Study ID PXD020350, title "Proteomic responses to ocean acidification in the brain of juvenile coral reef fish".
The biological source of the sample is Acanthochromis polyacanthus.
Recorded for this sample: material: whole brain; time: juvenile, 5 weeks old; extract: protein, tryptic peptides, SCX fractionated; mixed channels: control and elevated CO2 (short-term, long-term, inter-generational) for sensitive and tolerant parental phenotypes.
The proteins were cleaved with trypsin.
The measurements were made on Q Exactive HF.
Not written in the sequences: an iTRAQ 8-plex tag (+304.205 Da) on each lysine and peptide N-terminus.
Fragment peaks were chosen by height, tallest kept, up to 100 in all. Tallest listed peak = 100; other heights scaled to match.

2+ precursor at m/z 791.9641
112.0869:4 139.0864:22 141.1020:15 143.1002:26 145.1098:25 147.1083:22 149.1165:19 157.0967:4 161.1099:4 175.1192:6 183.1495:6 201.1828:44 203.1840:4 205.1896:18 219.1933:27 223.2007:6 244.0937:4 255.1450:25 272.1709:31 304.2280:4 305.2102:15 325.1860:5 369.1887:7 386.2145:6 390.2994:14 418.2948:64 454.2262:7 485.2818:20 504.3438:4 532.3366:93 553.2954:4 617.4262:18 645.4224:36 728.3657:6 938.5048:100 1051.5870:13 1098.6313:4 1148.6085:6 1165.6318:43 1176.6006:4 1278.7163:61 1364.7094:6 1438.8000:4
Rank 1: LNIPINEVNPR (0.99)
Formula: C63[13C]7H119N20[15N]O20; Calculated mass: 1581.9145 Da; Precursor mass error: -0.6 ppm; Explained intensity: 62%; Bond coverage: 8 of 10; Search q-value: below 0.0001; Protein: Sodium/potassium-transporting ATPase subunit alpha (A0A3Q1FJ71); Taxon: Acanthochromis polyacanthus; Order not shown by the fragments: P4-I5, N6-E7
Ion assignments:
y1 175.1192
y2 272.1709
y3 386.2145
y4 485.2818
y6 728.3657
y8 938.5048
y9 1051.5870
y10 1165.6318
b1 418.2948
b2 532.3366
b3 645.4224
b7 1098.6313
y2-NH3 255.1450
y3-NH3 369.1887
y10-NH3 1148.6085
a1 390.2994
a2 504.3438
a3 617.4262
int(NE) 244.0937
int(NIP) 325.1860
int(PINE) 454.2262
int(PINEV) 553.2954
Imm-R-NH3 112.0869
intact tag 305.2102